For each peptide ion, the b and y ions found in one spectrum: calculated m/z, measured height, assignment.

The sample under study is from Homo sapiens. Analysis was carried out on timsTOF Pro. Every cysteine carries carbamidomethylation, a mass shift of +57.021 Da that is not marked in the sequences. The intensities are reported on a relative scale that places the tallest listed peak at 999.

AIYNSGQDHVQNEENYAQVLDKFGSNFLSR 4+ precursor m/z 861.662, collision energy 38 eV
m/z 543.254, intensity 853, id b10²⁺ | m/z 642.341, intensity 842, id y11²⁺ | m/z 691.875, intensity 831, id y12²⁺ | m/z 780.400, intensity 999, id y7 | m/z 927.468, intensity 483, id y8 | m/z 1170.590, intensity 618, id y10 | m/z 1229.604, intensity 539, id y21²⁺

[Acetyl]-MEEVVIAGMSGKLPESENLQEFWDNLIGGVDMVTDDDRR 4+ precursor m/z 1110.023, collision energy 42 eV
m/z 432.144, intensity 671, id b3 | m/z 446.247, intensity 610, id y3 | m/z 531.212, intensity 572, id b4 | m/z 630.280, intensity 717, id b5 | m/z 637.810, intensity 862, id b12²⁺ | m/z 668.302, intensity 999, id y12²⁺ | m/z 743.364, intensity 305, id b6 | m/z 814.401, intensity 305, id b7 | m/z 838.407, intensity 259, id y15²⁺ | m/z 871.423, intensity 343, id b8
m/z 895.921, intensity 785, id y16²⁺ | m/z 972.458, intensity 648, id b18²⁺ | m/z 988.960, intensity 602, id y17²⁺ | m/z 1002.463, intensity 511, id b9 | m/z 1029.000, intensity 267, id b19²⁺ | m/z 1062.494, intensity 648, id y18²⁺ | m/z 1127.016, intensity 534, id y19²⁺ | m/z 1146.517, intensity 686, id b11 | m/z 1304.608, intensity 503, id y22²⁺ | m/z 1412.646, intensity 579, id y24²⁺
m/z 1525.693, intensity 511, id y26²⁺

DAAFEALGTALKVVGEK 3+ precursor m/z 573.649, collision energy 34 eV
m/z 258.108, intensity 693, id b3 | m/z 333.177, intensity 656, id y3 | m/z 405.177, intensity 656, id b4 | m/z 432.245, intensity 153, id y4 | m/z 472.792, intensity 678, id y9²⁺ | m/z 531.314, intensity 350, id y5 | m/z 593.364, intensity 656, id y12²⁺ | m/z 657.885, intensity 999, id y13²⁺ | m/z 659.409, intensity 328, id y6 | m/z 766.938, intensity 831, id y15²⁺
m/z 944.578, intensity 387, id y9 | m/z 1001.599, intensity 66, id y10 | m/z 1114.683, intensity 561, id y11 | m/z 1185.720, intensity 387, id y12

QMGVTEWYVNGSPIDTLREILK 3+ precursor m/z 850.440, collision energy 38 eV
m/z 260.106, intensity 645, id b2 | m/z 317.128, intensity 407, id b3 | m/z 416.196, intensity 845, id b4 | m/z 502.324, intensity 507, id y4 | m/z 517.244, intensity 776, id b5 | m/z 646.286, intensity 353, id b6 | m/z 728.412, intensity 891, id y13²⁺ | m/z 771.509, intensity 584, id y6 | m/z 777.946, intensity 453, id y14²⁺ | m/z 832.366, intensity 215, id b7
m/z 859.478, intensity 607, id y15²⁺ | m/z 872.556, intensity 384, id y7 | m/z 952.517, intensity 692, id y16²⁺ | m/z 987.583, intensity 392, id y8 | m/z 1017.039, intensity 999, id y17²⁺ | m/z 1067.563, intensity 622, id y18²⁺ | m/z 1145.608, intensity 669, id y20²⁺ | m/z 1197.720, intensity 446, id y10 | m/z 1211.128, intensity 807, id y21²⁺ | m/z 1341.774, intensity 361, id y12

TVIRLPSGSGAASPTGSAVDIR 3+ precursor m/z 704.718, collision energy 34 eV
m/z 288.203, intensity 476, id y2 | m/z 456.269, intensity 669, id b9²⁺ | m/z 458.248, intensity 599, id y9²⁺ | m/z 470.309, intensity 476, id b4 | m/z 484.780, intensity 722, id b10²⁺ | m/z 502.298, intensity 269, id y4 | m/z 520.298, intensity 430, id b11²⁺ | m/z 555.817, intensity 722, id b12²⁺ | m/z 573.336, intensity 438, id y5 | m/z 583.393, intensity 169, id b5
m/z 599.333, intensity 999, id b13²⁺ | m/z 660.367, intensity 400, id y6 | m/z 717.389, intensity 784, id y7 | m/z 767.477, intensity 615, id b7 | m/z 818.437, intensity 177, id y8 | m/z 824.499, intensity 192, id b8 | m/z 911.531, intensity 384, id b9 | m/z 915.489, intensity 415, id y9 | m/z 968.552, intensity 553, id b10 | m/z 1002.521, intensity 284, id y10
m/z 1039.589, intensity 438, id b11 | m/z 1073.559, intensity 669, id y11 | m/z 1110.627, intensity 707, id b12 | m/z 1197.659, intensity 392, id b13 | m/z 1201.617, intensity 653, id y13